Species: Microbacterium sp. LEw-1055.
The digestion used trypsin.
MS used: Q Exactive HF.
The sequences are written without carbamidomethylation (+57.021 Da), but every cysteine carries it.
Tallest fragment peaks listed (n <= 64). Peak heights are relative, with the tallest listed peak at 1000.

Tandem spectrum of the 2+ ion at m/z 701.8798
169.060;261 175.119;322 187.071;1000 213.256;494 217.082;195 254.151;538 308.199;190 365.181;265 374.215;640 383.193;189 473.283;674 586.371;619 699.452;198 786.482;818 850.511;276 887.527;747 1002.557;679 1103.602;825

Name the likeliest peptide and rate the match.
EGITDTSLIVAQR, 0.99

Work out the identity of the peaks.
b2-18	169.06
y1	175.12
b2	187.07
int TD	217.08
y3	374.22
b4-18	383.19
y4	473.28
y5	586.37
y6	699.45
y7	786.48
y8	887.53
y9	1002.56
y10	1103.60

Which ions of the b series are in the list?
b2.

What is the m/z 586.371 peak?
The peak at m/z 586.371 is y5: the last 5 residues (IVAQR), charge 1+.